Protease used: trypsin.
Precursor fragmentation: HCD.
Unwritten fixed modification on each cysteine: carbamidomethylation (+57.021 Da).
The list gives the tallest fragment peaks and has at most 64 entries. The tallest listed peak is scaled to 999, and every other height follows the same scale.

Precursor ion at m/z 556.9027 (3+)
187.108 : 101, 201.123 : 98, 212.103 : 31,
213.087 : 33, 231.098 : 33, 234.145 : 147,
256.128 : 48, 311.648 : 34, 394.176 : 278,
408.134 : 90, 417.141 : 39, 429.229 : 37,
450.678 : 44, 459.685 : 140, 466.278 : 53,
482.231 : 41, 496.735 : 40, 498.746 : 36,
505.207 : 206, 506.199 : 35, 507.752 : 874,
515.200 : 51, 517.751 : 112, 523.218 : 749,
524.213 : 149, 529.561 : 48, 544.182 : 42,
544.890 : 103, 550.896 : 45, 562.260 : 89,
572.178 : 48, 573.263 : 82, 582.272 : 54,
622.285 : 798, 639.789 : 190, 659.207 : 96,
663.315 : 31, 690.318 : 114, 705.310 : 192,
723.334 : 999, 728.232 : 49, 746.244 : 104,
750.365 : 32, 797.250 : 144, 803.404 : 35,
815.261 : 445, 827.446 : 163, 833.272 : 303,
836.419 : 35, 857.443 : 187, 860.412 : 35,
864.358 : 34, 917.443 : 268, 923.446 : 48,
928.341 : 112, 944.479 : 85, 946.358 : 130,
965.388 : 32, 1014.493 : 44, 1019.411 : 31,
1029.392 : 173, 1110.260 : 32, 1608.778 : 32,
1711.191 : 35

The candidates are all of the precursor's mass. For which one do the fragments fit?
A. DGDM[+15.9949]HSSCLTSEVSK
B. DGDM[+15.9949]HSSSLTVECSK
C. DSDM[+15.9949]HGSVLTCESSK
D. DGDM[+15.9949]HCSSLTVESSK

Choose B, DGDM[+15.9949]HSSSLTVECSK.

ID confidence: 0.99
Fragment assignments: internal SL 201.123, y2 234.145, y5^2 311.648, y3 394.176, b8-H2O^2 408.134, b8^2 417.141, y9-H2O^2 496.735, y4-H2O 505.207, b10-H2O^2 515.200, y4 523.218, a5 544.182, parent-H2O^3 550.896, b5 572.178, y5 622.285, b6 659.207, y6 723.334, b7-H2O 728.232, b7 746.244, b8-H2O 815.261, b8 833.272, y7 836.419, y8 923.446, b9-H2O 928.341, b9 946.358, b10-H2O 1029.392